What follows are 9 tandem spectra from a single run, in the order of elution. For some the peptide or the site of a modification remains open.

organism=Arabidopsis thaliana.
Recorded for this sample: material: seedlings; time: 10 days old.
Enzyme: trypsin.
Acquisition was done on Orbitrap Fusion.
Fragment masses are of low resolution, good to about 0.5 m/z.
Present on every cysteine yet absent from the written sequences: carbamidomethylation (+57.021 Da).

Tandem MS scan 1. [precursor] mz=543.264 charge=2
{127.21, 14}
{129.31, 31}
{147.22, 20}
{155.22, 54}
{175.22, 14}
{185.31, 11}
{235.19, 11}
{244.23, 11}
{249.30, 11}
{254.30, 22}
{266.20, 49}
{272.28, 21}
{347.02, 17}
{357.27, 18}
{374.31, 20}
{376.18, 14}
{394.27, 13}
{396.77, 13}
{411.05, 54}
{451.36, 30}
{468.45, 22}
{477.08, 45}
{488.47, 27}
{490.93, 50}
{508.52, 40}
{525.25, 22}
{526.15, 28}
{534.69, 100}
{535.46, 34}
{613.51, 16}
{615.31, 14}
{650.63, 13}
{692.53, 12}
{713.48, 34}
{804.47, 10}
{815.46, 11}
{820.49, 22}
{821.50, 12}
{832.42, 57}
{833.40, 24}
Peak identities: 266.20 y(2) +CS, 394.27 y(3) +Q, 832.42 y(7), 155.22 b(1) +[+26.0157]-K, 254.30 b(2) +V, 488.47 b(4) +PH, 692.53 b(6) +GF, 347.02 b(6)++, 820.49 b(7) +Q, 411.05 b(7)++, 490.93 b(8)++ +C, 376.18 y(3)-H2O, 127.21 a(1), 534.69 p-H2O++, 821.50 b(7) M+1, 833.40 y(7) M+1
Peptide call: [+26.0157]-KVPHGFQCS
How sure: strong
Alternative assignments: none found
PTMs: an acetaldehyde adduct on the N-terminus

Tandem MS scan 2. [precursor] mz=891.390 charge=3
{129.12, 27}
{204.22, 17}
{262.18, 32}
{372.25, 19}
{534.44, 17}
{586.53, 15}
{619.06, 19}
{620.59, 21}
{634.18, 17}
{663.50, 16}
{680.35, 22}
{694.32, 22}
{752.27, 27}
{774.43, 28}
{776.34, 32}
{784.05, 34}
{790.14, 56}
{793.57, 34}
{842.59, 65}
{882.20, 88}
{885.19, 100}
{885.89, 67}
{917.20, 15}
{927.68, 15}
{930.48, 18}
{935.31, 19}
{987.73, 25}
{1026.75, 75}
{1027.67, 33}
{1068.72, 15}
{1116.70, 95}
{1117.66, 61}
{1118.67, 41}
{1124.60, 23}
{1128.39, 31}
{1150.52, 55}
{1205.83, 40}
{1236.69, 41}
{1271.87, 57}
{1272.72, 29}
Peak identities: 262.18 y(2) +SR, 930.48 y(7), 534.44 y(8)++ +H, 842.59 y(13)++, 927.68 y(15)++ +AV, 1026.75 y(17)++ +PT, 1271.87 y(22)++, 129.12 b(3)++ +KAG, 372.25 b(4) +D, 987.73 b(10), 620.59 b(12)++ +HD, 935.31 b(17)++, 793.57 b(15)-H2O++, 619.06 y(15)+++ or b(6), 1124.60 y(9) or b(11), 885.19 p-H2O+++
Peptide call: KAGDSCPTAVHDFCGHQTYFESR via the M+2 peak
How sure: very strong
Alternative assignments: none found
PTMs: only the fixed ones

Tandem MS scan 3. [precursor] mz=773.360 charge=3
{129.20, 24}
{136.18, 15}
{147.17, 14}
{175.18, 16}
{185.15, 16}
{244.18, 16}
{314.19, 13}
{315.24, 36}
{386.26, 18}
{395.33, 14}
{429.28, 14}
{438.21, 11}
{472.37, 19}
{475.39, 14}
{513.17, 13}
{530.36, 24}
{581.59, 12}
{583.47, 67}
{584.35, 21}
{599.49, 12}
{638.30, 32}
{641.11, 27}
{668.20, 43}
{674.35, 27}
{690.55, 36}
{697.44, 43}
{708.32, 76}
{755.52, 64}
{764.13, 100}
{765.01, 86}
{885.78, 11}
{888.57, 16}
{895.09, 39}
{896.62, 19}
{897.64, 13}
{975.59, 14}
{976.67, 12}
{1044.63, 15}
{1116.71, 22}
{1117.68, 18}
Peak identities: 147.17 y(1) +K, 315.24 y(3) +PA, 386.26 y(4) +A, 599.49 y(7) +AAA, 888.57 y(10) +STT, 975.59 y(11) +S, 895.09 y(20)++, 185.15 b(2) +[+42.0106]-AA, 314.19 b(3) +E, 429.28 b(4) +D, 530.36 b(5) +T, 129.20 y(1)-H2O, 1044.63 y(12)-H2O
Peptide call: [+42.0106]-AAEDTPPATASSDSSSTTAAAAPAK
How sure: very weak
Alternative assignments: none found

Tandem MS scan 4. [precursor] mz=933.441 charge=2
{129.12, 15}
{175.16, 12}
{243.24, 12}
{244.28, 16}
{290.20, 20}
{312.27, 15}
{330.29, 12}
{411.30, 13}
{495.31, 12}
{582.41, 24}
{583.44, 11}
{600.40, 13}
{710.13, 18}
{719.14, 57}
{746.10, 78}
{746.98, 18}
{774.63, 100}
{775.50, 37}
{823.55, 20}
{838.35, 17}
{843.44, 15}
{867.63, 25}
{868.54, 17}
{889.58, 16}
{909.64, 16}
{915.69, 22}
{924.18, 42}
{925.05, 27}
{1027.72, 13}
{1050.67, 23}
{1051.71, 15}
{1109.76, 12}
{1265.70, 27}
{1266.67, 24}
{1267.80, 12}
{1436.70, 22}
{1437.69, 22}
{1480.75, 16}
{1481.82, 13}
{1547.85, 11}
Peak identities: 495.31 y(4), 823.55 y(7) +LQS, 1050.67 y(10) +GGI, 1265.70 y(12) +SQ, 746.10 y(15)++ +PGA, 1547.85 y(16) +G, 774.63 y(16)++, 867.63 y(17)++ +W, 600.40 b(6), 129.12 y(1)-H2O, 290.20 a(2) or y(2)-NH3, 582.41 y(5) or b(6)-H2O, 924.18 p-H2O++, 1051.71 y(10) M+1
Peptide call: MWGPGASQGGILQSSTCK via the M+1 peak
How sure: very strong
Alternative assignments: none found
PTMs: only the fixed ones

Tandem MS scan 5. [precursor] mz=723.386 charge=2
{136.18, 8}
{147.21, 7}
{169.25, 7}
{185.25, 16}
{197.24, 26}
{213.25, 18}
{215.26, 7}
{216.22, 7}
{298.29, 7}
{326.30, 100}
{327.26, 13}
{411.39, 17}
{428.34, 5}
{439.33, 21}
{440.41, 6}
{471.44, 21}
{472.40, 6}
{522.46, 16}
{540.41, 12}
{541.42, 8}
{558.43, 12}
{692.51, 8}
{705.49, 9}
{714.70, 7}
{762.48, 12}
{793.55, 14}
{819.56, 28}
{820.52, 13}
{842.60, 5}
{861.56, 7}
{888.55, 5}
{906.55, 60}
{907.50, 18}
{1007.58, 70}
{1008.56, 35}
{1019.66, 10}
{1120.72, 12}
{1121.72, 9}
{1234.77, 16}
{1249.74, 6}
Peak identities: 147.21 y(1) +K, 471.44 y(4) +PNL, 558.43 y(5) +S, 705.49 y(6) +F, 762.48 y(7) +G, 819.56 y(8) +G, 906.55 y(9) +S, 1007.58 y(10) +T, 1120.72 y(11) +I, 1249.74 y(12) +E, 197.24 b(2) +[+26.0157]-IG, 326.30 b(3) +E, 439.33 b(4) +I, 540.41 b(5) +T, 522.46 b(5)-H2O, 169.25 a(2), 298.29 a(3), 411.39 a(4), 714.70 p-H2O++, 440.41 b(4) M+1, 472.40 y(4) M+1, 820.52 y(8) M+1, 907.50 y(9) M+1, 1008.56 y(10) M+1, 1121.72 y(11) M+1
Peptide call: [+26.0157]-IGEITSGGFSPNLK
How sure: strong
Alternative assignments: none found
PTMs: an acetaldehyde adduct on the N-terminus

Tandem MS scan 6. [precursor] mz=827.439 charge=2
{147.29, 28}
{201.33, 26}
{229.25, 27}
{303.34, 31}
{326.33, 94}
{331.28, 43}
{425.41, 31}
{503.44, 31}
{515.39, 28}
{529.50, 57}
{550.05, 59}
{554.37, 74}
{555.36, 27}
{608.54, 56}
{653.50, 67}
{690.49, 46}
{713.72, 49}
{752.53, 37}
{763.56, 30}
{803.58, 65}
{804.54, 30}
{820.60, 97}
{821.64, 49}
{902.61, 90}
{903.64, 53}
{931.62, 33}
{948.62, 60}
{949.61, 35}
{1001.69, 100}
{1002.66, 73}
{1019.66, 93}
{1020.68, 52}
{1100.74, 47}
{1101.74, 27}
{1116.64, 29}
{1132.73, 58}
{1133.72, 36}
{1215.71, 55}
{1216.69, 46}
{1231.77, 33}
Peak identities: 147.29 y(1) +K, 303.34 y(3) +GV, 690.49 y(7), 803.58 y(8) +I, 902.61 y(9) +V, 1001.69 y(10) +V, 1100.74 y(11) +V, 1215.71 y(12) +D, 608.54 y(12)++, 713.72 y(14)++ +PL, 229.25 b(2) +[+26.0157]-DS, 326.33 b(3) +P, 554.37 b(5) +LD, 653.50 b(6) +V, 752.53 b(7) +V, 201.33 a(2), 555.36 b(5) M+1, 804.54 y(8) M+1, 903.64 y(9) M+1, 1002.66 y(10) M+1, 1101.74 y(11) M+1, 1216.69 y(12) M+1
Peptide call: [+26.0157]-DSPLDVVVINDTGGVK
How sure: strong
Alternative assignments: none found
PTMs: an acetaldehyde adduct on the N-terminus

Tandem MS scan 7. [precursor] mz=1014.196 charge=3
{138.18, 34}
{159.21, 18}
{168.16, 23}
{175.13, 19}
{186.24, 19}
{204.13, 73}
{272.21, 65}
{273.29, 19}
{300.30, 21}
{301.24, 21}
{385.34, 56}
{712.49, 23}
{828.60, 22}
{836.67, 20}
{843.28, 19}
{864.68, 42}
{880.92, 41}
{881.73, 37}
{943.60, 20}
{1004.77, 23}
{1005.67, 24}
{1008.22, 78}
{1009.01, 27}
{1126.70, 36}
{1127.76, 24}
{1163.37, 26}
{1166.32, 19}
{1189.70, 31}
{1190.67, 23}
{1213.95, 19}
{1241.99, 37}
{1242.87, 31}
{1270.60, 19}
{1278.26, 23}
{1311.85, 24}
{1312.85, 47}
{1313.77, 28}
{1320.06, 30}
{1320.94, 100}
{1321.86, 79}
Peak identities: 272.21 y(2) +PR, 385.34 y(3) +I, 712.49 y(6) +DLV, 1126.70 y(10), 1312.85 y(11) +W, 1189.70 b(11), 864.68 b(16)++, 1005.67 b(18)-H2O++, 175.13 y(1) or a(2), 1008.22 p-H2O+++, 159.21 immonium W, 1127.76 y(10) M+1, 1190.67 b(11) M+1, 1313.77 y(11) M+1
Peptide call: DSTMVRPATETPITNLWNSNVDLVIPR via the M+1 peak
How sure: strong
Alternative assignments: none found
PTMs: none

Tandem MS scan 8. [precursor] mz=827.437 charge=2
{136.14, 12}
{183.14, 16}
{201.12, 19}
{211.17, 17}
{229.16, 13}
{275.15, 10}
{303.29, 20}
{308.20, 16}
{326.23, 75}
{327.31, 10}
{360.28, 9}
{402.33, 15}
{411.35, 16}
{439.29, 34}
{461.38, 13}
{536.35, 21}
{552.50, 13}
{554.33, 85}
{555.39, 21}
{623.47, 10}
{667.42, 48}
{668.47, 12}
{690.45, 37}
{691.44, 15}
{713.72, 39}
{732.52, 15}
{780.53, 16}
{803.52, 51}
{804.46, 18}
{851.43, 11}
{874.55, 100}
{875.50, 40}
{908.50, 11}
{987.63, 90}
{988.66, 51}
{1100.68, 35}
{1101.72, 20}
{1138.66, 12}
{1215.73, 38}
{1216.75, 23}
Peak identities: 303.29 y(3) +GVK, 360.28 y(4) +G, 461.38 y(5) +T, 690.45 y(7) +ND, 803.52 y(8) +I, 402.33 y(8)++, 874.55 y(9) +A, 987.63 y(10) +I, 1100.68 y(11) +I, 1215.73 y(12) +D, 713.72 y(14)++ +PL, 229.16 b(2) +[+26.0157]-DS, 326.23 b(3) +P, 439.29 b(4) +L, 554.33 b(5) +D, 667.42 b(6) +I, 780.53 b(7) +I, 851.43 b(8) +A, 211.17 b(2)-H2O, 308.20 b(3)-H2O, 536.35 b(5)-H2O, 201.12 a(2), 411.35 a(4), 555.39 b(5) M+1, 668.47 b(6) M+1, 691.44 y(7) M+1, 804.46 y(8) M+1, 875.50 y(9) M+1, 988.66 y(10) M+1, 1101.72 y(11) M+1, 1216.75 y(12) M+1
Peptide call: [+26.0157]-DSPLDIIAINDTGGVK
How sure: strong
Alternative assignments: none found
PTMs: an acetaldehyde adduct on the N-terminus

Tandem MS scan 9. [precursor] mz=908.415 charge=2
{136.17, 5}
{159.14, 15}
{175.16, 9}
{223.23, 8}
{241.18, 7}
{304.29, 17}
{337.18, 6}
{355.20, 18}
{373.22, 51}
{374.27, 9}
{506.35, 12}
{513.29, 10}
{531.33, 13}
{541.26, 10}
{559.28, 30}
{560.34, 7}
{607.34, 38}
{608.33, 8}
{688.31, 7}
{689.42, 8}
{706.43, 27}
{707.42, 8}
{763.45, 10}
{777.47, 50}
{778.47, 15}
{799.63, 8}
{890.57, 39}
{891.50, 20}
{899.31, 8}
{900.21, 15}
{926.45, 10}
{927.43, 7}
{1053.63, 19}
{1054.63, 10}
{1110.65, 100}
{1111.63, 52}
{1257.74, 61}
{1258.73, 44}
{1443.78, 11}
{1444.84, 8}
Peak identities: 175.16 y(1) +R, 304.29 y(2) +E, 506.35 y(4) +SD, 607.34 y(5) +T, 777.47 y(7) +AV, 890.57 y(8) +I, 1053.63 y(9) +Y, 1110.65 y(10) +G, 1257.74 y(11) +F, 1443.78 y(12) +W, 373.22 b(3) +[+42.0106]-ESN, 559.28 b(4) +W, 763.45 b(6) +FG, 926.45 b(7) +Y, 241.18 b(2)-H2O, 355.20 b(3)-H2O, 541.26 b(4)-H2O, 688.31 b(5)-H2O, 531.33 a(4), 706.43 b(5) or y(6), 899.31 p-H2O++, 136.17 immonium Y, 159.14 immonium W, 374.27 b(3) M+1, 560.34 b(4) M+1, 608.33 y(5) M+1, 778.47 y(7) M+1, 891.50 y(8) M+1, 927.43 b(7) M+1, 1054.63 y(9) M+1, 1111.63 y(10) M+1, 1258.73 y(11) M+1, 1444.84 y(12) M+1
Peptide call: [+42.0106]-ESNWFGYIAVTSDER
How sure: strong
Alternative assignments: none found
PTMs: acetylation on the N-terminus